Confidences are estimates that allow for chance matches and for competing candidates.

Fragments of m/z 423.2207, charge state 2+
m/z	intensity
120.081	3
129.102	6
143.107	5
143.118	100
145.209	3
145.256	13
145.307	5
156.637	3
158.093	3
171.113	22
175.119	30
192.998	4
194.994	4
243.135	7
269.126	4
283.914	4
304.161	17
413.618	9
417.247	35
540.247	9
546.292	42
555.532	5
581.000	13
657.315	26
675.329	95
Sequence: GLEELER [99%]
Chemical formula: C35H60N10O14
Share of listed intensity explained: 81%
Cleavages seen: 5 of 6
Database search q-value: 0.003
Source protein: Serpin B12 (SERPINB12, Q96P63)
Species: Homo sapiens
Neutral mass: 844.427 Da
Order not fixed by the main ion series: G1-L2
Peaks accounted for:
143.118 a2
675.329 y5
546.292 y4
417.247 y3
175.119 y1
657.315 y5-H2O
171.113 b2
304.161 y2
243.135 int(LE)
158.093 y1-NH3

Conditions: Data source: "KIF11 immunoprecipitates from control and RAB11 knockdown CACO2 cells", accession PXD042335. Taxon: Homo sapiens. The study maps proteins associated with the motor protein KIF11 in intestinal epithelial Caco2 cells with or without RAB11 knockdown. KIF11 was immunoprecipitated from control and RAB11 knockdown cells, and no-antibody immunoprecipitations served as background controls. Proteolysis was carried out with trypsin. How were the spectra acquired? On Q Exactive HF, using HCD.